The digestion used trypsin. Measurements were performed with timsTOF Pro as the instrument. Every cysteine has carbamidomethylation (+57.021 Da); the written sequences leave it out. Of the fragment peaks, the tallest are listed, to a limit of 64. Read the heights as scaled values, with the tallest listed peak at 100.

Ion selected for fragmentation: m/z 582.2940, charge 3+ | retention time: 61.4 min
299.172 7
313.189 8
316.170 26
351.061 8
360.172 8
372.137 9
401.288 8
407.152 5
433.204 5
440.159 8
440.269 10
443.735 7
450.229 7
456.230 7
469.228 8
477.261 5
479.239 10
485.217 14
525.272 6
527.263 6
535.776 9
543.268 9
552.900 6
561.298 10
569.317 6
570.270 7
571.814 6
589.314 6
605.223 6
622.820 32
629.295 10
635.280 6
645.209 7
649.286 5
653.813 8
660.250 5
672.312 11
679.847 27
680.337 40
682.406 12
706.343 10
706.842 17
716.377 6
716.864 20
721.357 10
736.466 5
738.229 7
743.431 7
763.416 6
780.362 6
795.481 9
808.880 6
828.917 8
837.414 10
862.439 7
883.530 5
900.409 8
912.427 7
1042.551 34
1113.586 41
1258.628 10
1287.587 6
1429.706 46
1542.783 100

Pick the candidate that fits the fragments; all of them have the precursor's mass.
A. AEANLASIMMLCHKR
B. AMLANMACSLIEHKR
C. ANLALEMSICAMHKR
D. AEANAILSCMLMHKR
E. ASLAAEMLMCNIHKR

B, AMLANMACSLIEHKR.

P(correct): 99%
Explained peaks: 440.269 is y3+ | 569.317 is y4+ | 682.406 is y5+ | 795.481 is y6+ | 1042.551 is y8+ | 1113.586 is y9+ | 622.820 is y10++ | 679.847 is y11++ | 1429.706 is y12+ | 1542.783 is y13+ | 837.414 is y14++ | 316.170 is b3+ | 706.343 is y12-H2O++ | 706.842 is y12-NH3++ | 828.917 is y14-NH3++ | 1287.587 is b12-H2O+ | 299.172 is int(LAN)